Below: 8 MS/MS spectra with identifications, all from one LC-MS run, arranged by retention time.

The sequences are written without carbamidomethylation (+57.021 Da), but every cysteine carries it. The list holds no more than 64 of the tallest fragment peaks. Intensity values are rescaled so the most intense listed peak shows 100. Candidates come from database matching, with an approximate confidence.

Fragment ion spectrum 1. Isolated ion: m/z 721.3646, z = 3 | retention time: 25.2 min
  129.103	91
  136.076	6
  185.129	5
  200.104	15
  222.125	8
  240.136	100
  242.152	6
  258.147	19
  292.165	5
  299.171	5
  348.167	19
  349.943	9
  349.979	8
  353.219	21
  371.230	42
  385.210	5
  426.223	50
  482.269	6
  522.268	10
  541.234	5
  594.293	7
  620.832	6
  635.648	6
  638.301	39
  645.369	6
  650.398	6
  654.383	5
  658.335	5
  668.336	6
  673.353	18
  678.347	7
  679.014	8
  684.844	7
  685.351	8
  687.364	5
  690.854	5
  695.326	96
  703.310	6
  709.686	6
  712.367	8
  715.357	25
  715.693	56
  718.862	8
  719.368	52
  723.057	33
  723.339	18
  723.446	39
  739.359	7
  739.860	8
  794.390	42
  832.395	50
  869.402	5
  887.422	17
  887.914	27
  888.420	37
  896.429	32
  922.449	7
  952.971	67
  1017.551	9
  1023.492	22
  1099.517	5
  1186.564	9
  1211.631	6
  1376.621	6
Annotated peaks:
136.08: imm. Y
240.14: b2-H2O
242.15: internal IQ
258.15: b2
292.17: internal YK
299.17: internal IQG
348.17: y6^2+
353.22: b3-H2O
371.23: b3
426.22: y3
482.27: b4-NH3
635.65: y16^3+
638.30: y5
668.34: b6-NH3
678.35: y17^3+
684.84: b11^2+
685.35: b6
695.33: y6
715.36: prec-H2O^3+
715.69: prec-NH3^3+
739.36: y12^2+
739.86: y12^2+ 13C
794.39: y7
832.40: y14^2+
887.42: y15-H2O^2+
887.91: y15-NH3^2+
888.42: y15-NH3^2+ 13C
896.43: y15^2+
922.45: y8
952.97: y16^2+
1023.49: y9
1186.56: y10
Top hit: EKIQGEYKYTQVGPDHNR
Probability: 99%

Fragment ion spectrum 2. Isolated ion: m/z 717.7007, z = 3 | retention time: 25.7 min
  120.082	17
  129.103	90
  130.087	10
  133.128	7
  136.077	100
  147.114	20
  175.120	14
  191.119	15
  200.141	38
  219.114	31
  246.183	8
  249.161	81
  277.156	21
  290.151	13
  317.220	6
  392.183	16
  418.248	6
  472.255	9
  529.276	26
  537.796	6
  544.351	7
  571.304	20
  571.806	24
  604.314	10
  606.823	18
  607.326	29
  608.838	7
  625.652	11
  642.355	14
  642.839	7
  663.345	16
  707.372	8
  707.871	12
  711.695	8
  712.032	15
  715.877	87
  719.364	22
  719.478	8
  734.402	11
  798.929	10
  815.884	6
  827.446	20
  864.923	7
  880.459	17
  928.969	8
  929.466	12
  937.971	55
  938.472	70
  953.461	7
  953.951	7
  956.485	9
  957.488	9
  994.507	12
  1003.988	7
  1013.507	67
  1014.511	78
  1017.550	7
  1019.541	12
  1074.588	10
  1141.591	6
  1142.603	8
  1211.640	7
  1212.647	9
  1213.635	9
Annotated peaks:
129.10: y1-H2O
130.09: y1-NH3
136.08: imm. Y
147.11: y1
246.18: y2
249.16: a2
277.16: b2
317.22: y3
392.18: b3
529.28: y10-NH3^2+
537.80: y10^2+
544.35: y5
625.65: y16^3+
642.36: y6-NH3
663.35: y17^3+
711.70: prec-H2O^3+
712.03: prec-NH3^3+
734.40: y13^2+
798.93: y14^2+
880.46: y15^2+
928.97: y16-H2O^2+
929.47: y16-NH3^2+
937.97: y16^2+
938.47: y16^2+ 13C
953.46: b16^2+
994.51: y17^2+
1017.55: y9
1074.59: y10
1211.64: y11
1212.65: y11 13C
Top hit: YLDYEKQHGTEKDVQAVK
Probability: 99%

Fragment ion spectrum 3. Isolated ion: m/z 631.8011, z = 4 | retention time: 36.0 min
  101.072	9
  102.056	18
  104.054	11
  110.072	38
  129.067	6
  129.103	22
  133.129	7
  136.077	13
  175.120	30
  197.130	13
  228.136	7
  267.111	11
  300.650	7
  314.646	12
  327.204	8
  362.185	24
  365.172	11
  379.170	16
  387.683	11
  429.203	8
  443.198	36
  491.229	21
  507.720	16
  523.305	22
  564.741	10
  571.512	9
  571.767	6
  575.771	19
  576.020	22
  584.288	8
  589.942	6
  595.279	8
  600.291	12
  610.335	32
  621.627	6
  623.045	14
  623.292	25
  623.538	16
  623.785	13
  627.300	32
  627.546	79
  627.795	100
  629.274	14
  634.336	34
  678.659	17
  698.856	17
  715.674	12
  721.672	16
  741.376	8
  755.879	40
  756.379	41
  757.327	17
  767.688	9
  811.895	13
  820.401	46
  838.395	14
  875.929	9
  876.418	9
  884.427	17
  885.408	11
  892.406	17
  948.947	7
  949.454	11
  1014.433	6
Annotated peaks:
101.07: imm. Q
102.06: imm. E
104.05: imm. M
110.07: imm. H
136.08: imm. Y
175.12: y1
197.13: a2
267.11: internal HE
314.65: b5^2+
362.19: b3
379.17: b6^2+
443.20: b7^2+
491.23: b4
507.72: b8^2+
523.31: y4
564.74: b9^2+
575.77: y18^4+
576.02: y18^4+ 13C
595.28: b14^3+
610.34: y5
627.30: prec-H2O^4+
627.55: prec-NH3^4+
627.80: prec-NH3^4+ 13C
629.27: b10^2+
634.34: y10^2+
678.66: y16^3+
698.86: y11^2+
721.67: y17^3+
741.38: y6
755.88: y12^2+
756.38: y12^2+ 13C
757.33: b6
811.90: y13-NH3^2+
820.40: y13^2+
875.93: y14-NH3^2+
884.43: y14^2+
892.41: b14^2+
948.95: y15^2+
949.45: y15^2+ 13C
1014.43: b8
Top hit: (pyro)-QIHEHEQENELREQMSGYKR
Probability: 99%

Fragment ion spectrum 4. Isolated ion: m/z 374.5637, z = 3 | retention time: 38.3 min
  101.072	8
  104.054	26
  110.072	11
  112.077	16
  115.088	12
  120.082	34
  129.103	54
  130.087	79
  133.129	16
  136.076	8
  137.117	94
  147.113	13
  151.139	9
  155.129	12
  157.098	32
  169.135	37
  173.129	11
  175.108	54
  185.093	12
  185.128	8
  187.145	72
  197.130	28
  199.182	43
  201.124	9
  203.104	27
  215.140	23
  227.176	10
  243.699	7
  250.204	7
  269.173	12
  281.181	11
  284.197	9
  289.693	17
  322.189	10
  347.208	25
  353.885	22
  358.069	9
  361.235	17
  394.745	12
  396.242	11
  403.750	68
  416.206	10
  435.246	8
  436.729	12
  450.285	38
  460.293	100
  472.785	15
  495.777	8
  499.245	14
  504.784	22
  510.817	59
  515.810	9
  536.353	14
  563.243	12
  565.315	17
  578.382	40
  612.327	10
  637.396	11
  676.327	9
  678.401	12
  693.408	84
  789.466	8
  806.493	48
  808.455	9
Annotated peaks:
120.08: imm. F
129.10: y1-H2O
130.09: y1-NH3
147.11: y1
175.11: a2
185.09: b2-H2O
187.15: internal TL-CO
197.13: internal TL-H2O
199.18: internal LL-CO
203.10: b2
215.14: internal TL
227.18: internal LL
281.18: y4-NH3^2+
289.69: y4^2+
347.21: y5^2+
394.75: y6-H2O^2+
403.75: y6^2+
450.29: y3
460.29: y7^2+
510.82: y8^2+
578.38: y4
693.41: y5
789.47: y6-NH3
806.49: y6
Top hit: TTLLDKFRK
Probability: 99%

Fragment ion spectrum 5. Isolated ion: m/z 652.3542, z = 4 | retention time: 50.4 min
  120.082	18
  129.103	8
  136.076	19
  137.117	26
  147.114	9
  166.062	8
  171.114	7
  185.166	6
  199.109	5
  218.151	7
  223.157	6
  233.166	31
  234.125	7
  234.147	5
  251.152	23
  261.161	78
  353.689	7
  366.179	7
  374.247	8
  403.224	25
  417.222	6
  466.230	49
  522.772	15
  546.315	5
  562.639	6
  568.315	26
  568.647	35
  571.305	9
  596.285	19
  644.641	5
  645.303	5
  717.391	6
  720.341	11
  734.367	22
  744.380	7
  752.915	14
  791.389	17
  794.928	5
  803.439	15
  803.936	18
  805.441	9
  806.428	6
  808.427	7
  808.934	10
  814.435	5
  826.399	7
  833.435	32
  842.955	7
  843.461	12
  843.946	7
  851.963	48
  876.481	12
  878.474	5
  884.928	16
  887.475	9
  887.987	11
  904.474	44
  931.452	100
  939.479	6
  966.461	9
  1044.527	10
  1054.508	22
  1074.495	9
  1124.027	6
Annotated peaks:
120.08: imm. F
129.10: y1-H2O
136.08: imm. Y
147.11: y1
218.15: y2
417.22: b6^2+
546.32: y9^2+
568.32: y15^3+
568.65: y15^3+ 13C
571.31: b4
717.39: y12^2+
734.37: b5
752.92: y13^2+
794.93: y14-NH3^2+
803.44: y14^2+
803.94: y14^2+ 13C
805.44: a6
833.44: b6
842.96: y15-H2O^2+
843.46: y15-NH3^2+
851.96: y15^2+
876.48: a7
878.47: y16-H2O^2+
887.48: y16^2+
904.47: b7
Top hit: IWRDYVAPTANLDQKDKQFVAK
Probability: 90%

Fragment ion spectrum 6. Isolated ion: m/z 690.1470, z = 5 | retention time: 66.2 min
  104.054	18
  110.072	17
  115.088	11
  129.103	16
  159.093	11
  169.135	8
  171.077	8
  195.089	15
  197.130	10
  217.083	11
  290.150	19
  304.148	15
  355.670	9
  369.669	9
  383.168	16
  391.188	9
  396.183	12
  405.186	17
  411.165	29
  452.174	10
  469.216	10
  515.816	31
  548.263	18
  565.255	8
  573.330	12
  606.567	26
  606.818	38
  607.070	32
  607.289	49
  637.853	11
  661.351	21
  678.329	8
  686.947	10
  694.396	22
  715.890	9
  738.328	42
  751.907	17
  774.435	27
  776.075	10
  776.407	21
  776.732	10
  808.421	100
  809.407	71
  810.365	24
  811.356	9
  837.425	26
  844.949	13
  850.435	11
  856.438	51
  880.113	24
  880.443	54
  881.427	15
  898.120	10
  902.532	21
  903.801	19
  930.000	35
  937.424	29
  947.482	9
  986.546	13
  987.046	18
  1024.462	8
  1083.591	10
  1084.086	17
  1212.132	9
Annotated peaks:
104.05: imm. M
110.07: imm. H
159.09: imm. W
169.14: internal PV-CO
195.09: internal GH
197.13: internal PV
217.08: b2
304.15: b6^2+
369.67: b7^2+
383.17: a4
396.18: b8-H2O^2+
405.19: b8^2+
411.17: b4
452.17: internal PCGH
469.22: b10^2+
515.82: y8^2+
548.26: y4
565.26: internal PCGHI
573.33: y9^2+
607.29: b6
637.85: y10^2+
661.35: y5
694.40: y11^2+
738.33: b7
751.91: y12^2+
774.44: y6
776.08: y19^3+
776.41: y19^3+ 13C
808.42: y20^3+
837.43: y21^3+
844.95: y13^2+
856.44: y22^3+
880.11: y23^3+
880.44: y23^3+ 13C
902.53: y7
903.80: y24^3+
930.00: y15^2+
937.42: b10
947.48: y25^3+
986.55: y16^2+
987.05: y16^2+ 13C
1024.46: b11
1083.59: y18^2+
1084.09: y18^2+ 13C
1212.13: y20^2+
Top hit: TDGHPVMAAGSPCGHIGLWDLEDKKLINQMR
Probability: 99%

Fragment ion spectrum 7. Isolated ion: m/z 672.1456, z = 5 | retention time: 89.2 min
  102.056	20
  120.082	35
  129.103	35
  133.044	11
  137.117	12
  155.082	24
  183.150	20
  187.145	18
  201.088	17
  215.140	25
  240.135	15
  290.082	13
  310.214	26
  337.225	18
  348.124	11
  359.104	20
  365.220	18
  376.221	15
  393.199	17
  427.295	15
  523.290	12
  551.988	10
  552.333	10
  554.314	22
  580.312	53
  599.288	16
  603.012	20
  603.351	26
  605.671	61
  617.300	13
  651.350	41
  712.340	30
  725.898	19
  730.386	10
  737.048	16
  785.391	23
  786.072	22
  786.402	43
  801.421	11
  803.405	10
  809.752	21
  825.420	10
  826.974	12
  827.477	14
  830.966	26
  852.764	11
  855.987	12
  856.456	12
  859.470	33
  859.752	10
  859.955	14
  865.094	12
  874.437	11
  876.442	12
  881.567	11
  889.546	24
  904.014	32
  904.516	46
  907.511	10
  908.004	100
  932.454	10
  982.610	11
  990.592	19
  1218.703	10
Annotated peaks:
102.06: a1
120.08: imm. F
129.10: y1-H2O
240.14: b2-H2O
376.22: y3
523.29: y4
580.31: y5
599.29: b5-H2O
617.30: b5
651.35: y6
730.39: b6
737.05: y19^3+
786.07: y20^3+
786.40: y20^3+ 13C
801.42: b7
809.75: y21^3+
852.76: y22^3+
865.09: b22^3+
876.44: y23^3+
932.45: y16-NH3^2+
Top hit: EKDMLLAEAFSLKQQLEEKDMDIAGFTQK
Probability: 90%

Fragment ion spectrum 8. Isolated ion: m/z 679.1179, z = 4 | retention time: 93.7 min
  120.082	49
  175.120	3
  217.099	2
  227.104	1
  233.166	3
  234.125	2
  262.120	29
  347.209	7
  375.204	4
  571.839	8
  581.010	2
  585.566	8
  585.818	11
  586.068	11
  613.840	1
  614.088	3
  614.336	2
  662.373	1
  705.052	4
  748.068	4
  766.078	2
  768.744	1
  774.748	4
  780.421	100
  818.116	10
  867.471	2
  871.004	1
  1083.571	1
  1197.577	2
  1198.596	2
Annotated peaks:
120.08: imm. F
175.12: y1
227.10: internal PE
234.13: a3
262.12: b3
347.21: a4
375.20: b4
571.84: y9^2+
581.01: y14^3+
613.84: y20^4+
614.09: y20^4+ 13C
614.34: y20^4+ 13C2
705.05: y17^3+
748.07: y18^3+
780.42: y19^3+
818.12: y20^3+
871.00: y14^2+
Top hit: GGFLPEEQDRLLSELRNEIQTLR
Probability: 90%

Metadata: Organism: Homo sapiens. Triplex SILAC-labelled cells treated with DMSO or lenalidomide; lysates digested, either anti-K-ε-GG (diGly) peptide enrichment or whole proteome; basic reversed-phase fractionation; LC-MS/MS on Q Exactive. For digestion, trypsin was used. Fragment ions were generated by HCD.